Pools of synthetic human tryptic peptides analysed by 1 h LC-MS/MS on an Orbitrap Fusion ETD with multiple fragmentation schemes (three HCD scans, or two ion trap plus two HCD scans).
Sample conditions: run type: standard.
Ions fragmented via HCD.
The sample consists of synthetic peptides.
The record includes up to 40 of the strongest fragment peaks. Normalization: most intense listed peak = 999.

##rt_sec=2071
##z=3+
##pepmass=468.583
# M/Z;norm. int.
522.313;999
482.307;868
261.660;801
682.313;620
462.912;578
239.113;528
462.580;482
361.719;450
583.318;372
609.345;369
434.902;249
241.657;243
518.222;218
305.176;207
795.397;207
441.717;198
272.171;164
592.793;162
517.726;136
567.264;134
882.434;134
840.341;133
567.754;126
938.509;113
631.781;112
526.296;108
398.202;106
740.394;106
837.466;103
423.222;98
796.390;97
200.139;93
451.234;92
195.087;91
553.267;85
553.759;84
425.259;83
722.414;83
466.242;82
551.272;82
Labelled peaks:
y3 +HLR 425.259
y4 +P 522.313
y4^2 261.660
y5 +S 609.345
y5^2 305.176
y6^2 +L 361.719
y8 +TD 938.509
y9^2 +L 526.296
y10^2 +N 583.318
y11^3 +H 434.902
b2 +TH 239.113
b4 +NL 466.242
b6 +TD 682.313
b7 +L 795.397
b7^2 398.202
b8 +S 882.434
b8^2 441.717
precursor-H2O^3 462.580
precursor-NH3^3 462.912
Candidates:
1. THNLTDLSPHLR (confidence 99%)
Mods: none
Calculated monoisotopic mass: 1402.7317 Da
Backbone bonds with an ion: 8 of 11
Residues whose order the peaks leave open: T5-D6, H10-R12